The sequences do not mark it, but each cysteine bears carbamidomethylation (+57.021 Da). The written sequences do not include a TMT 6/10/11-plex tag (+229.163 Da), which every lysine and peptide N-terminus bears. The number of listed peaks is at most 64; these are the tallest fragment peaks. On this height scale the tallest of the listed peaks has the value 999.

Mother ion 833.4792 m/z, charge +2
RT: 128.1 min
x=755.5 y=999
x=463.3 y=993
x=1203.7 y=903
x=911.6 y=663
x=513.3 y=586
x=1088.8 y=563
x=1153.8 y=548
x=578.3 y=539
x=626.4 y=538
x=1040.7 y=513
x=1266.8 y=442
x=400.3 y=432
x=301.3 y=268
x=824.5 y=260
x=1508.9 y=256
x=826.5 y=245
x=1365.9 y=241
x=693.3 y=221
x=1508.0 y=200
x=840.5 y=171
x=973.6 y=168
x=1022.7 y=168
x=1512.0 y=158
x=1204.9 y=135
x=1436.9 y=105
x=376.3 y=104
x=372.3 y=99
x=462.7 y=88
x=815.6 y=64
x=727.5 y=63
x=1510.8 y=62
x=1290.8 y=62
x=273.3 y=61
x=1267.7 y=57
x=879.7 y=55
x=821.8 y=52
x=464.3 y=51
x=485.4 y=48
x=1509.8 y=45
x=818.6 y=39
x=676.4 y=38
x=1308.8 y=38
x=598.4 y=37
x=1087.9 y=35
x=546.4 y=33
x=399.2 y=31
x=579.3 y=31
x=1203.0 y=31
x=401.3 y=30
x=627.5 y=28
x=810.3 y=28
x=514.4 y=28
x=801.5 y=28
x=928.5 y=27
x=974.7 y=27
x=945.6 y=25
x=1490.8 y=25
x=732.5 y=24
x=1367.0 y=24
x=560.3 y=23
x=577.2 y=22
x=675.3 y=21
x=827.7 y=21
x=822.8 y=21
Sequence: AVLLEAFDDSK
Probability: 0.99
Other possibilities: none close
Modified residues: only the fixed ones | Mass error: +2.9 ppm | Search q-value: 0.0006 | From protein: Niemann-Pick type protein 1B (PAPYR_1949, A0ABQ8UVJ2) | Measured neutral mass: 1664.944 Da | Residues the ladder does not order: none
Labelled peaks: a(1) (273.3), b(1) (301.3), a(2) (372.3), y(1) (376.3), b(2) (400.3), b(2) iso1 (401.3), y(2) (463.3), y(2) iso1 (464.3), a(3) (485.4), b(3) (513.3), b(3) iso1 (514.4), y(3)-18 (560.3), y(3) (578.3), y(3) iso1 (579.3), a(4) (598.4), b(4) (626.4), b(4) iso1 (627.5), y(4)-18 (675.3), y(4)-17 (676.4), y(4) (693.3), b(5) (755.5), parent-18^2 (824.5), b(6) (826.5), y(5) (840.5), y(6) (911.6), a(7) (945.6), b(7) (973.6), b(7) iso1 (974.7), y(7)-18 (1022.7), y(7) (1040.7), b(8) (1088.8), y(8) (1153.8), b(9) (1203.7), b(9) iso1 (1204.9), y(9) (1266.8), y(9) iso1 (1267.7), b(10) (1290.8), y(10) (1365.9), y(10) iso1 (1367.0)

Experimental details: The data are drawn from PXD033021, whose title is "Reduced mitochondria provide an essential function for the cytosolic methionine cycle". The biological material was derived from Paratrimastix pyriformis. Recorded for this sample: material: cells; tmt channels: differential centrifugation subcellular fractions (LOPIT). The proteins had been digested by trypsin. Mass spectrometer Orbitrap Fusion, fragmentation CID. Expect fragment mass errors of up to 0.5 m/z.